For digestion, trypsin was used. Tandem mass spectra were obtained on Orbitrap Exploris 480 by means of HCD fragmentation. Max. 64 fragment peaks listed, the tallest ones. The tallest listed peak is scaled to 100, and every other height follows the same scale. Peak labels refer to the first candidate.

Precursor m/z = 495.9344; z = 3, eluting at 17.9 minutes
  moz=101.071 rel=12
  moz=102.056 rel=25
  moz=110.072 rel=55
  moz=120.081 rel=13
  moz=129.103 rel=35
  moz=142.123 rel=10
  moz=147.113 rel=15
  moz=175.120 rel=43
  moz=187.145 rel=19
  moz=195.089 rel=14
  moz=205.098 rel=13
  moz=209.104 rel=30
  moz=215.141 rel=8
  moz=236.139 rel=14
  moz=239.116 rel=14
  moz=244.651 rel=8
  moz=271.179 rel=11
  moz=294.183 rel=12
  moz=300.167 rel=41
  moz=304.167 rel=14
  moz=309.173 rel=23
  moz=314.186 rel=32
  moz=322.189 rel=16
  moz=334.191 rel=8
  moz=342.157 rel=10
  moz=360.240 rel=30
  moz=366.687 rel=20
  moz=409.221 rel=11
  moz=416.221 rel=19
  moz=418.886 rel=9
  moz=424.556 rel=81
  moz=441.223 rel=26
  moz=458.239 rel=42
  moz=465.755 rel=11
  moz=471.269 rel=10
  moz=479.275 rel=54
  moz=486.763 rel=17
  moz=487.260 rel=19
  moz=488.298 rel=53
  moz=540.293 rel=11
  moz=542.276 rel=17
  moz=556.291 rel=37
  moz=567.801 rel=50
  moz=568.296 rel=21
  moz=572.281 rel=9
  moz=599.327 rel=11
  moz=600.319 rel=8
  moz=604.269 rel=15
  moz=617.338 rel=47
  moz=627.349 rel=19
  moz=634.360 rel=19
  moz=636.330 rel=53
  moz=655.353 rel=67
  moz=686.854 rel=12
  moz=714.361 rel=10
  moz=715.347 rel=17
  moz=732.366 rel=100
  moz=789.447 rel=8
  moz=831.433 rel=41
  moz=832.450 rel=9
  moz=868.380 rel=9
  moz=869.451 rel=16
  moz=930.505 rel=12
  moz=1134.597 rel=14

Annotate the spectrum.
- y1, 147.113
- y3, 360.240
- y4, 488.298
- y4++, 244.651
- y5, 617.338
- y5++, 309.173
- y6, 732.366
- y6++, 366.687
- y7, 831.433
- y7++, 416.221
- y8, 930.505
- y8++, 465.755
- y10, 1134.597
- y10++, 567.801
- y11++, 636.330
- y11+++, 424.556
- y12++, 686.854
- y12+++, 458.239
- b2, 215.141
- b4, 409.221
- b5, 556.291
- b6, 655.353
- b8, 869.451
- y1-H2O, 129.103
- y4-NH3, 471.269
- y4-NH3++, 236.139
- y5-H2O, 599.327
- y5-NH3, 600.319
- y5-H2O++, 300.167
- y6-H2O, 714.361
- y6-NH3, 715.347
- b3-H2O, 334.191
- a2, 187.145
- int HG, 195.089
- int GF, 205.098
- int TH, 239.116
- int GFV, 304.167
- int HGF, 342.157
- int HGFV, 441.223
- Imm-Q, 101.071
- Imm-E, 102.056
- Imm-H, 110.072
- Imm-F, 120.081

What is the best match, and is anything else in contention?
{"LTHGFVVDEQGRK": 0.99}